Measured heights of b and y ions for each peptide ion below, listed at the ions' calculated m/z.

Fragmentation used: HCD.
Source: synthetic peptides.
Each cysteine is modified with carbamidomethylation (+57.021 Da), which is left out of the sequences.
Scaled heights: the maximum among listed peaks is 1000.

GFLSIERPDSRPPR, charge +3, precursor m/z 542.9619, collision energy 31
Mz 175.119 Int 40 "y1"
Mz 205.097 Int 40 "b2"
Mz 272.172 Int 20 "y2"
Mz 306.682 Int 1000 "y5(2+)"
Mz 318.181 Int 20 "b3"
Mz 369.224 Int 40 "y3"
Mz 490.773 Int 30 "y8(2+)"
Mz 555.294 Int 20 "y9(2+)"
Mz 611.836 Int 20 "y10(2+)"
Mz 612.358 Int 20 "y5"
Mz 647.340 Int 50 "b6"
Mz 655.352 Int 90 "y11(2+)"
Mz 711.894 Int 60 "y12(2+)"
Mz 1015.521 Int 200 "b9"

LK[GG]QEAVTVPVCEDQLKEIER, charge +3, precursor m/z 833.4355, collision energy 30
Mz 175.119 Int 50 "y1"
Mz 304.162 Int 30 "y2"
Mz 356.229 Int 150 "b2"
Mz 417.246 Int 40 "y3"
Mz 442.745 Int 30 "b7(2+)"
Mz 458.267 Int 10 "y7(2+)"
Mz 484.288 Int 130 "b3"
Mz 515.780 Int 20 "y8(2+)"
Mz 546.288 Int 60 "y4"
Mz 580.301 Int 20 "y9(2+)"
Mz 613.330 Int 40 "b4"
Mz 660.317 Int 150 "y10(2+)"
Mz 670.356 Int 20 "b11(2+)"
Mz 674.383 Int 60 "y5"
Mz 684.367 Int 60 "b5"
Mz 709.851 Int 30 "y11(2+)"
Mz 758.377 Int 1000 "y12(2+)"
Mz 783.436 Int 90 "b6"
Mz 787.467 Int 40 "y6"
Mz 807.911 Int 130 "y13(2+)"
Mz 858.435 Int 170 "y14(2+)"
Mz 884.484 Int 50 "b7"
Mz 907.969 Int 110 "y15(2+)"
Mz 915.526 Int 60 "y7"
Mz 943.488 Int 110 "y16(2+)"
Mz 983.552 Int 80 "b8"
Mz 1008.009 Int 110 "y17(2+)"
Mz 1030.553 Int 60 "y8"
Mz 1072.039 Int 200 "y18(2+)"
Mz 1159.595 Int 60 "y9"
Mz 1193.108 Int 10 "y19(2+)"
Mz 1319.626 Int 90 "y10"
Mz 1418.694 Int 30 "y11"
Mz 1515.747 Int 410 "y12"
Mz 1614.816 Int 20 "y13"
Mz 1715.863 Int 20 "y14"

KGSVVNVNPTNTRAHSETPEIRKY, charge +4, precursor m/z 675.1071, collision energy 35
Mz 182.081 Int 170 "y1"
Mz 186.124 Int 140 "b2"
Mz 236.150 Int 20 "b5(2+)"
Mz 273.156 Int 40 "b3"
Mz 293.171 Int 60 "b6(2+)"
Mz 310.176 Int 70 "y2"
Mz 342.706 Int 30 "b7(2+)"
Mz 372.224 Int 290 "b4"
Mz 403.232 Int 450 "y6(2+)"
Mz 453.756 Int 100 "y7(2+)"
Mz 466.277 Int 50 "y3"
Mz 471.293 Int 330 "b5"
Mz 525.950 Int 20 "b15(3+)"
Mz 554.961 Int 20 "b16(3+)"
Mz 561.793 Int 30 "y9(2+)"
Mz 579.361 Int 390 "y4"
Mz 585.336 Int 700 "b6"
Mz 597.975 Int 30 "b17(3+)"
Mz 630.323 Int 20 "y10(2+)"
Mz 631.657 Int 30 "b18(3+)"
Mz 633.994 Int 140 "y16(3+)"
Mz 665.841 Int 50 "y11(2+)"
Mz 672.008 Int 30 "y17(3+)"
Mz 684.404 Int 360 "b7"
Mz 708.404 Int 140 "y5"
Mz 719.892 Int 40 "b14(2+)"
Mz 743.892 Int 20 "y12(2+)"
Mz 788.421 Int 110 "b15(2+)"
Mz 794.416 Int 60 "y13(2+)"
Mz 798.447 Int 190 "b8"
Mz 805.457 Int 730 "y6"
Mz 831.937 Int 30 "b16(2+)"
Mz 851.437 Int 260 "y14(2+)"
Mz 896.458 Int 30 "b17(2+)"
Mz 901.961 Int 200 "y15(2+)"
Mz 906.504 Int 170 "y7"
Mz 946.982 Int 30 "b18(2+)"
Mz 950.487 Int 1000 "y16(2+)"
Mz 1007.509 Int 270 "y17(2+)"
Mz 1035.547 Int 60 "y8"
Mz 1057.043 Int 60 "y18(2+)"
Mz 1114.064 Int 40 "y19(2+)"
Mz 1122.579 Int 50 "y9"

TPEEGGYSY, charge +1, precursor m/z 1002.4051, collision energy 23
Mz 199.108 Int 80 "b2"
Mz 269.113 Int 30 "y2"
Mz 328.150 Int 80 "b3"
Mz 432.177 Int 30 "y3"
Mz 457.193 Int 390 "b4"
Mz 514.214 Int 210 "b5"
Mz 546.219 Int 40 "y5"
Mz 571.236 Int 280 "b6"
Mz 675.262 Int 200 "y6"
Mz 734.299 Int 1000 "b7"
Mz 804.305 Int 140 "y7"
Mz 821.331 Int 590 "b8"
Mz 901.357 Int 240 "y8"